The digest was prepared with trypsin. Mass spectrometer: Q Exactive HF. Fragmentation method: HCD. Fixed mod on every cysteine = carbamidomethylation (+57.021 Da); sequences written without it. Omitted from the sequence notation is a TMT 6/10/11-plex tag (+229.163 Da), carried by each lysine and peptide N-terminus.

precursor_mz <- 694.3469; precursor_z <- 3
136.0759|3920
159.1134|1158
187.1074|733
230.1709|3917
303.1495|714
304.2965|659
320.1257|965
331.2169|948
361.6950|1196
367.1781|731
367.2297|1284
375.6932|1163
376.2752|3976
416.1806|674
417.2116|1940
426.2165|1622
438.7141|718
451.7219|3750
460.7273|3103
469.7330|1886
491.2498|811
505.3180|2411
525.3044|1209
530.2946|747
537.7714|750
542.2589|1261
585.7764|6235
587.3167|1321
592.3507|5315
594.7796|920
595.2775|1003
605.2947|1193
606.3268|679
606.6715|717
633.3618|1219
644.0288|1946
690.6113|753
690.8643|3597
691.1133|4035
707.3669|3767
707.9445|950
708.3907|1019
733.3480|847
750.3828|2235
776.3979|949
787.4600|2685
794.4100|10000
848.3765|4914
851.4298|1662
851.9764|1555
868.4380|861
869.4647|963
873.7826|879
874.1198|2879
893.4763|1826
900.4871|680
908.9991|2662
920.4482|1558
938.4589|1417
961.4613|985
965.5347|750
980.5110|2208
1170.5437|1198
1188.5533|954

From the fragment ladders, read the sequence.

Neutral mass 2080.019 Da (precursor m/z 694.3469, 3+).

y-ion series, C-terminus onward, starting at 19.018 (water plus a proton):
y1 376.2752: +357.2574 = K(+229.16)
y2 505.3180: +129.0428 = E
y3 592.3507: +87.0327 = S
y5 794.4100: +202.0593 = a gap that may be A + M, or D + S (this step gives no order)
y6 893.4763: +99.0663 = V
y7 980.5110: +87.0347 = S
How far from the last y ion to MH+? 1100.52 = a stretch of undetermined residues

In the b series, reading runs from the N-terminus and begins at a proton (1.007):
b1 367.2297: +366.2224 = H with the terminal +229.16
b2 530.2946: +163.0649 = Y
b3 587.3167: +57.0221 = G
b4 750.3828: +163.0661 = Y
b5 851.4298: +101.0470 = T
b6 938.4589: +87.0291 = S
b8 1188.5533: +250.0944 = a gap that may be S + Y (this step gives no order)

Between the cleavages of b 938.4589 and y 980.5110, by the precursor mass: 163.06 = Y

Together the steps give HYGYTSYSV[202.0593]SEK, with each open stretch written as its mass.

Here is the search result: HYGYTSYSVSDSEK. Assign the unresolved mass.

202.0593 = SD (calculated 202.059)
Peptide mass: 2080.015 Da (calculated).

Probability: 99%
Interpreted peaks: 136.0759 is imm. Y, 159.1134 is SV-CO internal, 187.1074 is SV internal, 230.1709 is intact tag, 367.2297 is b1, 375.6932 is b4++, 376.2752 is y1, 417.2116 is b5-H2O++, 426.2165 is b5++, 460.7273 is b6-H2O++, 469.7330 is b6++, 505.3180 is y2, 530.2946 is b2, 542.2589 is b7-H2O++, 585.7764 is b8-H2O++, 587.3167 is b3, 592.3507 is y3, 594.7796 is b8++, 595.2775 is b8++ isotope, 750.3828 is b4, 776.3979 is y5-H2O, 794.4100 is y5, 851.4298 is b5, 893.4763 is y6, 920.4482 is b6-H2O, 938.4589 is b6, 980.5110 is y7, 1170.5437 is b8-H2O, 1188.5533 is b8